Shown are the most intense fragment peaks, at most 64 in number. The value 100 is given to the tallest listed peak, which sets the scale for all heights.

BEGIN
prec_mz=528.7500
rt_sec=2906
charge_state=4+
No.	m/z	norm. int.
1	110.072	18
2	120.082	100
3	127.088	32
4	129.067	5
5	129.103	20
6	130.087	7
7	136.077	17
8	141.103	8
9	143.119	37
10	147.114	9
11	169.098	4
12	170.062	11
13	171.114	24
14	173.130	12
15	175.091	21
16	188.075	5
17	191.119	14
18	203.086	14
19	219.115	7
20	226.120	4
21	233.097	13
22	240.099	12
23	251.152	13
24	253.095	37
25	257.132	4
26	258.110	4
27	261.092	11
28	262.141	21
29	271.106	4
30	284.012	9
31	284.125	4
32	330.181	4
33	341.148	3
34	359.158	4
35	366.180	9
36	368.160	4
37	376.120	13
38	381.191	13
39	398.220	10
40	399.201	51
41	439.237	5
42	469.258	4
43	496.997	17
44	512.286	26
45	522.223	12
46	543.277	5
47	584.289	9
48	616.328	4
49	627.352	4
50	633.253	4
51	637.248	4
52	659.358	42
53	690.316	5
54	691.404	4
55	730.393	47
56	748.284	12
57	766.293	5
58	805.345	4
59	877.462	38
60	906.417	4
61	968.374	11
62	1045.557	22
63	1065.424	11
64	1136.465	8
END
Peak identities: y1 (147.11); y2 (262.14); y3 (399.20); y4 (512.29); y5 (659.36); y5 2+ (330.18); y6 (730.39); y7 (877.46); y7 2+ (439.24); y9 (1045.56); b2 (171.11); y1-H2O (129.10); y1-NH3 (130.09); y3-H2O (381.19); a2 (143.12); internal PA-CO (141.10); internal PA (169.10); internal AM-CO (175.09); internal AF-CO (191.12); internal AM (203.09); internal AF (219.12); internal ME-CO (233.10); internal LH (251.15); internal HD (253.10); internal ME (261.09); internal N(deam)PA (284.13); internal KDN(deam) (359.16); internal LHD (366.18); internal MED (376.12); internal FLH (398.22); internal AFLH (469.26); internal DYKD (522.22); immonium H (110.07); immonium F (120.08); immonium Y (136.08)
Best match: VAMEDYKDN(deam)PAFAFLHDK, probability 0.98
Chemical formula: C96H138N22O30S | Precursor error: +1.8 ppm | Explained intensity: 76% | Bonds covered: 9 of 17 | Taxon: Homo sapiens | Neutral mass: 2110.971 Da | Residues the ladder does not order: V1-A2, M3-N9, P10-A11

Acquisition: Derived from Homo sapiens. Proteins were proteolysed with trypsin. The peptide ions were fragmented by HCD.